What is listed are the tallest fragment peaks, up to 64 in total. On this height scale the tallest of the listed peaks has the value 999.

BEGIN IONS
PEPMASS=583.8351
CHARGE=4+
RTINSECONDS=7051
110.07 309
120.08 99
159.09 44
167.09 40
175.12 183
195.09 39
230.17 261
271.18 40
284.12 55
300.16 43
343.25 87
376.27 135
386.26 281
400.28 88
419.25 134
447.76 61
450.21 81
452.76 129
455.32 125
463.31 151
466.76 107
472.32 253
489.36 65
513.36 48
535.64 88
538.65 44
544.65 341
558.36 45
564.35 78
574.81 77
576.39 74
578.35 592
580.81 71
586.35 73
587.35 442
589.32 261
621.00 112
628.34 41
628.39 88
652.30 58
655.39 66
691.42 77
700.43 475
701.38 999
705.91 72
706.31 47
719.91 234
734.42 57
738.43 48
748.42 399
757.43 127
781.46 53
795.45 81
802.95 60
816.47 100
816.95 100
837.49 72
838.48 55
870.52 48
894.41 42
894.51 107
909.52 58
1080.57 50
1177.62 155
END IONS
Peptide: (tmt)-LGWDPK(tmt)PGEGHLDALLR 99%
PTMs: a TMT 6/10/11-plex tag on the N-terminus and a TMT 6/10/11-plex tag on K6; Monoisotopic mass: 2331.3105 Da; Share of listed intensity explained: 73%; Protein match: Aminopeptidase (NPEPPS, A0ABI7XWW4); Species: Felis catus
Peak annotations: 110.07 [immonium H] | 159.09 [immonium W] | 167.09 [internal GH-CO] | 175.12 [y1] | 195.09 [internal GH] | 230.17 [cleaved tag] | 271.18 [y2-NH3] | 284.12 [internal PGE] | 300.16 [internal LDA] | 343.25 [b1] | 400.28 [b2] | 419.25 [y7++] | 447.76 [y8++] | 455.32 [internal PK(tmt)] | 472.32 [y4] | 544.65 [y13+++] | 558.36 [a3] | 578.35 [b6++] | 586.35 [b3] | 587.35 [y5] | 589.32 [y11++] | 621.00 [b13+++] | 655.39 [b8++] | 700.43 [y6] | 701.38 [b4] | 719.91 [b9++] | 738.43 [internal PK(tmt)PGE] | 748.42 [b10++] | 795.45 [internal PK(tmt)PGEG] | 816.47 [y13++] | 816.95 [b11++] | 837.49 [y7] | 894.51 [y8] | 1080.57 [y10] | 1177.62 [y11]

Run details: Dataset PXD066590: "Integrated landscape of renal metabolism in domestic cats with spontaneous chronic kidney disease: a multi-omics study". The biological material was derived from Felis catus. Sample details: material: kidney cortex. Proteolytic enzyme: trypsin. Instrument of acquisition: Orbitrap Fusion Lumos.